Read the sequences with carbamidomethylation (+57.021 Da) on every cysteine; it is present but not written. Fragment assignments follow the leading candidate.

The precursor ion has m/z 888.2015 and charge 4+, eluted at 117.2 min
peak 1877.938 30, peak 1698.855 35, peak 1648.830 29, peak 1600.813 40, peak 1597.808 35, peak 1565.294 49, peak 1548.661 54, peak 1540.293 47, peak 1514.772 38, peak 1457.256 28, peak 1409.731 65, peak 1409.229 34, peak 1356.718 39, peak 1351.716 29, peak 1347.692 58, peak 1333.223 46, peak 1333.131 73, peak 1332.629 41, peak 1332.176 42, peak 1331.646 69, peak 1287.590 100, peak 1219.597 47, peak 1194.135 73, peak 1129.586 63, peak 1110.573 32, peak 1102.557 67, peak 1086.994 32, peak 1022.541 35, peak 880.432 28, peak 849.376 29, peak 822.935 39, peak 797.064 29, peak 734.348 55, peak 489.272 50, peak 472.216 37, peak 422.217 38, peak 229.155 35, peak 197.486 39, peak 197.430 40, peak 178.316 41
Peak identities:
| m/z | ion |
|---|---|
| 422.217 | z(4) |
| 472.216 | c(4) |
| 734.348 | c(6) |
| 822.935 | c(14) 2+ |
| 849.376 | c(7) |
| 1022.541 | c(18) 2+ |
| 1102.557 | z(22) 2+ |
| 1110.573 | y(22) 2+ |
| 1194.135 | c(21) 2+ |
| 1219.597 | c(10) |
| 1347.692 | c(11) |
| 1351.716 | z(26) 2+ |
| 1356.718 | c(24) 2+ |
| 1409.229 | z(27) 2+ |
| 1409.731 | z(27) 2+ isotope |
| 1457.256 | c(27) 2+ |
| 1514.772 | c(28) 2+ |
| 1540.293 | z(29) 2+ |
| 1565.294 | c(29) 2+ |
| 1597.808 | z(30) 2+ |
| 1600.813 | c(30) 2+ |
| 1698.855 | z(32) 2+ |
ID: HTTDYVDEIKKISPKGVDIVMDPLGGSDTAKGY - 90%
Modified residues: none | Molecular formula: C156H249N39O53S | Monoisotopic mass: 3548.7709 Da | Backbone bonds with an ion: 15 of 32 | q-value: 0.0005 | Protein match: Synaptic vesicle membrane protein VAT-1 homolog (VAT1, Q99536) | Organism: Homo sapiens | Order taken from the database: Y5-V6, E8-K10, I12-P14, K15-D18, I19-M21, D22-L24, G25-S27, K31-Y33

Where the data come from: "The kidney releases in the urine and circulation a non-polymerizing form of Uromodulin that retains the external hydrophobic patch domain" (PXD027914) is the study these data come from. Organism: Homo sapiens. The sample: method: Orbitrap Fusion Lumos, chymotrypsin digest, EThcD. enzyme=chymotrypsin. Precursor fragmentation: EThcD.